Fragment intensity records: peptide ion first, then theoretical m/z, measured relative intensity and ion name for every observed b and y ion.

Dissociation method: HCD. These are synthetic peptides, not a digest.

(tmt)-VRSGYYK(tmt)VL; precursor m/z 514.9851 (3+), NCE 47
(132.102 282) = y1
(231.170 869) = y2
(243.174 673) = b2²⁺
(286.690 130) = b3²⁺
(315.200 261) = b4²⁺
(329.239 999) = b1
(396.732 326) = b5²⁺
(478.264 369) = b6²⁺
(485.340 239) = b2
(572.372 22) = b3
(588.428 543) = y3
(607.858 65) = y8²⁺
(629.393 152) = b4
(656.893 43) = b7²⁺
(751.492 217) = y4
(792.457 304) = b5
(914.555 43) = y5
(955.520 803) = b6
(1058.608 87) = y7

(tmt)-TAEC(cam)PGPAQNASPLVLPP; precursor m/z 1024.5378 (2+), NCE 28
(116.071 50) = y1
(213.123 999) = y2
(326.207 80) = y3
(402.255 20) = b2
(531.298 40) = b3
(691.328 140) = b4
(845.402 70) = b6
(1013.492 70) = b8
(1141.551 80) = b9
(1255.594 60) = b10
(1326.631 130) = b11
(1413.663 250) = b12
(1623.800 10) = b14
(1835.952 150) = b16

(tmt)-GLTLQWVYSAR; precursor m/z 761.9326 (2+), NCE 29
(175.119 769) = y1
(287.192 320) = b1
(333.188 180) = y3
(400.276 659) = b2
(496.251 300) = y4
(501.323 320) = b3
(595.320 230) = y5
(614.407 380) = b4
(742.466 999) = b5
(781.399 350) = y6
(909.458 370) = y7
(928.545 579) = b6
(1022.542 450) = y8
(1027.614 809) = b7
(1123.589 789) = y9
(1190.677 410) = b8
(1236.674 280) = y10
(1348.746 320) = b10

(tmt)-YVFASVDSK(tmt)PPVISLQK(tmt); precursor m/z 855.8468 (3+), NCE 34
(376.276 256) = y1
(393.234 256) = b1
(492.302 256) = b2
(504.334 163) = y2
(555.858 441) = y8²⁺
(639.370 116) = b3
(704.450 232) = y4
(710.407 116) = b4
(728.416 999) = b9²⁺
(734.487 93) = y9²⁺
(776.942 163) = b10²⁺
(778.003 813) = y10²⁺
(797.440 46) = b5
(835.516 93) = y11²⁺
(875.003 163) = b12²⁺
(928.567 139) = y13²⁺
(964.085 70) = y14²⁺
(1011.535 418) = b7
(1013.656 139) = y7
(1037.619 209) = y15²⁺
(1087.153 93) = y16²⁺
(1110.708 604) = y8
(1455.825 93) = b9

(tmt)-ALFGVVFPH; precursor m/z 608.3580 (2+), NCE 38
(156.077 829) = y1
(253.130 999) = y2
(301.207 180) = b1
(400.198 60) = y3
(414.291 230) = b2
(561.360 140) = b3
(618.381 529) = b4
(717.450 889) = b5
(816.518 579) = b6
(963.586 110) = b7

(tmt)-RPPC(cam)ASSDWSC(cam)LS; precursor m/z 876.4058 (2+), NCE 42
(219.134 30) = y2
(386.271 260) = b1
(449.742 30) = b6²⁺
(493.258 40) = b7²⁺
(550.771 999) = b8²⁺
(643.811 80) = b9²⁺
(687.327 50) = b10²⁺
(811.445 10) = b5
(898.477 10) = b6
(985.509 20) = b7
(1100.536 310) = b8
(1286.615 20) = b9
(1373.647 20) = b10

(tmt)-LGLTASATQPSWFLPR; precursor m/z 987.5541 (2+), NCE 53
(175.119 500) = y1
(272.172 380) = y2
(343.254 749) = b1
(385.256 60) = y3
(400.276 999) = b2
(513.360 430) = b3
(532.324 30) = y4
(614.407 290) = b4
(685.445 200) = b5
(772.477 170) = b6
(843.514 60) = b7
(944.561 30) = b8

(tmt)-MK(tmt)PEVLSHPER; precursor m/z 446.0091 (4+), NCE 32
(175.119 236) = y1
(201.111 111) = y3²⁺
(269.640 125) = y4²⁺
(304.162 55) = y2
(313.156 42) = y5²⁺
(359.738 153) = b2²⁺
(361.211 14) = b1
(369.698 28) = y6²⁺
(401.214 999) = y3
(419.233 14) = y7²⁺
(460.941 42) = b8³⁺
(472.786 680) = b4²⁺
(474.275 14) = y10³⁺
(522.320 680) = b5²⁺
(532.280 28) = y9²⁺
(536.306 14) = b10³⁺
(538.273 139) = y4
(578.862 486) = b6²⁺
(622.378 666) = b7²⁺
(625.305 222) = y5
(690.907 14) = b8²⁺
(738.389 69) = y6
(837.458 14) = y7
(1243.748 14) = b7

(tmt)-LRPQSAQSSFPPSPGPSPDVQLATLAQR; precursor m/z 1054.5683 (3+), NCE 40
(175.119 450) = y1
(303.178 78) = y2
(343.254 313) = b1
(374.215 157) = y3
(406.253 59) = b5²⁺
(441.772 39) = b6²⁺
(487.299 157) = y4
(499.355 274) = b2
(505.801 431) = b7²⁺
(549.317 411) = b8²⁺
(592.833 470) = b9²⁺
(606.341 78) = y11²⁺
(659.383 392) = y6
(666.367 215) = b10²⁺
(726.894 39) = y14²⁺
(772.468 353) = y7
(775.420 118) = y15²⁺
(811.499 59) = b5
(882.536 176) = b6
(900.526 353) = y8
(915.989 98) = y18²⁺
(999.595 999) = y9
(1010.594 98) = b7
(1097.626 157) = b8
(1114.621 235) = y10
(1131.589 39) = b20²⁺
(1184.658 294) = b9
(1211.674 685) = y11
(1287.679 176) = b23²⁺
(1298.706 196) = y12
(1331.727 215) = b10
(1395.759 215) = y13
(1452.781 255) = y14
(1549.833 431) = y15
(1612.865 59) = b13
(1636.865 118) = y16
(1733.918 176) = y17
(1830.971 59) = y18

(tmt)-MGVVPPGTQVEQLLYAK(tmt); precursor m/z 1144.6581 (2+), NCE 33
(361.211 100) = b1
(376.276 150) = y1
(418.232 210) = b2
(447.313 120) = y2
(517.301 959) = b3
(610.376 180) = y3
(616.369 999) = b4
(713.422 20) = b5
(723.460 110) = y4
(788.451 10) = y12²⁺
(836.544 70) = y5
(836.977 400) = y13²⁺
(964.603 80) = y6
(1093.646 60) = y7
(1192.714 20) = y8
(1195.671 20) = b10
(1478.842 20) = y11
(1575.894 70) = y12
(1672.947 250) = y13

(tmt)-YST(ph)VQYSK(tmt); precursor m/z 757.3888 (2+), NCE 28
(376.276 310) = y1
(393.234 410) = b1
(463.308 370) = y2
(480.266 260) = b2
(626.371 410) = y3
(661.280 160) = b3
(754.430 649) = y4
(760.348 50) = b4
(853.498 999) = y5
(888.407 160) = b5
(1051.470 70) = b6
(1121.544 70) = y7